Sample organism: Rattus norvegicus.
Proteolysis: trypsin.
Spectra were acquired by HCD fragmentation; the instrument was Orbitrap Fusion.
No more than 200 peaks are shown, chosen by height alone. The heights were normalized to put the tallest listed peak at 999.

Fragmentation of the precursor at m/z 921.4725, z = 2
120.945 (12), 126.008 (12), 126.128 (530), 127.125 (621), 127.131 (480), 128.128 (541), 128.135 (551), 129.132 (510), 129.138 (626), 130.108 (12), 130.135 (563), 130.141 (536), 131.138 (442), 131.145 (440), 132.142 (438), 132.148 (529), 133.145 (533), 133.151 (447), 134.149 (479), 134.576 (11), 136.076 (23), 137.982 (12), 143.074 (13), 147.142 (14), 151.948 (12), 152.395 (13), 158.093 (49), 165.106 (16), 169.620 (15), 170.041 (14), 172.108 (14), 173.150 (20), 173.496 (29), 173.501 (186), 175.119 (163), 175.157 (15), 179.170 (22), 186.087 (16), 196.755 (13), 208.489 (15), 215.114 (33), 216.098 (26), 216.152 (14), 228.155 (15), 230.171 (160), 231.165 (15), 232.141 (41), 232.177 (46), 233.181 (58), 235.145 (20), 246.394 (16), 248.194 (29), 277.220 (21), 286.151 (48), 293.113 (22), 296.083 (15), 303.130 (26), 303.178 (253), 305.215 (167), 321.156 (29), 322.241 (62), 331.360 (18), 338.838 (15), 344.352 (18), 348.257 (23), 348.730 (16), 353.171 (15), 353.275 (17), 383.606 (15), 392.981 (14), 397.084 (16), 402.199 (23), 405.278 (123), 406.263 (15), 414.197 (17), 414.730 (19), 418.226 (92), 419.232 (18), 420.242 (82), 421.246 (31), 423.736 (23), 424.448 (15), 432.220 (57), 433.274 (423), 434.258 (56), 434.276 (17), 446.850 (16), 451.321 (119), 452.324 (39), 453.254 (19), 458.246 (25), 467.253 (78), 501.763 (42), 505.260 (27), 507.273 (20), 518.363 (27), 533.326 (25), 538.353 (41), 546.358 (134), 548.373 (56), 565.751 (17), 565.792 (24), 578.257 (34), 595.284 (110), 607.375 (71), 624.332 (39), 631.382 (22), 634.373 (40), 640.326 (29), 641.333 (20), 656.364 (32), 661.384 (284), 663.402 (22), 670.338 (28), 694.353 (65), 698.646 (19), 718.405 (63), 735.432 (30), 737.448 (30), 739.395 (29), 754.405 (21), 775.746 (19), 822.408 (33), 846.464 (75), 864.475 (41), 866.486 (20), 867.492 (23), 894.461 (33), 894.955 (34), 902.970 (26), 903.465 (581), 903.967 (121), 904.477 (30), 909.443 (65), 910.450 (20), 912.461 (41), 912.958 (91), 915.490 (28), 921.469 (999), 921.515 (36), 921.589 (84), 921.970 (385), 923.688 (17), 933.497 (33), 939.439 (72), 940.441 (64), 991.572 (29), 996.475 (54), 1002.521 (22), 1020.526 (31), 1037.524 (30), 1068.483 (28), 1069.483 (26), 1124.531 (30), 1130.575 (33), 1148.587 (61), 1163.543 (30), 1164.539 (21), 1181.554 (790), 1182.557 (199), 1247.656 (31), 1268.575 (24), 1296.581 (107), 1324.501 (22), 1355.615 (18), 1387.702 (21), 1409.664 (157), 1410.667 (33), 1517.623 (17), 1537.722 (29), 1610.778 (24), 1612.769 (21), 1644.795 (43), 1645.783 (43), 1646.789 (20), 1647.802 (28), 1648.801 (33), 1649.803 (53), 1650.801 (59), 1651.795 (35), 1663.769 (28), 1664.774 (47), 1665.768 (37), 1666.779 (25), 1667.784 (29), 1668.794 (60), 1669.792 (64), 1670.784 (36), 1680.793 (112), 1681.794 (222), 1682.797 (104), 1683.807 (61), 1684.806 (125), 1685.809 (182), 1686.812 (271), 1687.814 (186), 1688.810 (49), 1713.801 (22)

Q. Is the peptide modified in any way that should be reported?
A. Yes, report a TMTpro tag on the N-terminus.

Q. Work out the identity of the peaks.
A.
y1 +R	175.119
y2 +G	232.141
y3 +A	303.178
y4 +E	432.220
y5 +Y	595.284
y6 +V	694.353
y7 +Q	822.408
y8 +S	909.443
y9 +S	996.475
y10 +Q	1124.531
y11 +G	1181.554
y12 +D	1296.581
y13 +L	1409.664
b1 +[TMTpro]-Q	433.274
b2 +L	546.358
b3 +D	661.384
b4 +G	718.405
b5 +Q	846.464
b6 +S	933.497
b7 +S	1020.526
b8 +Q	1148.587
b9 +V	1247.656
y1-NH3	158.093
y2-NH3	215.114
y3-NH3	286.151
y5-NH3	578.257
y11-H2O	1163.543
b6-H2O	915.490
b7-H2O	1002.521
b8-H2O	1130.575
b13-H2O	1649.803
b13-NH3	1650.801
a1	405.278
a2	518.363
prec-H2O++	912.461
prec-NH3++	912.958
prec++	921.469
internal-GQ	186.087
internal-QS	216.098
internal-YE	293.113
internal-QSS	303.130
internal-SSQV	402.199
internal-LDGQ	414.197
immonium Y	136.076
tag ion	305.215
reporter ion	126.128
reporter ion	127.125
reporter ion	127.131
reporter ion	128.128
reporter ion	128.135
reporter ion	129.132
reporter ion	129.138
reporter ion	130.135
reporter ion	130.141
reporter ion	131.138
reporter ion	131.145
reporter ion	132.142
reporter ion	132.148
reporter ion	133.145
reporter ion	133.151
reporter ion	134.149
b1 iso1	434.276
y8 iso1	910.450
prec++ iso1	921.970
y11-H2O iso1	1164.539
y11 iso1	1182.557
y13 iso1	1410.667
b13-NH3 iso1	1651.795

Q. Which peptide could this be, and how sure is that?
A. [TMTpro]-QLDGQSSQVYEAGR
Conf.: very strong

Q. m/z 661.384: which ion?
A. The signal at m/z 661.384 is annotated b3: the first 3 residues (QLD), charge 1+.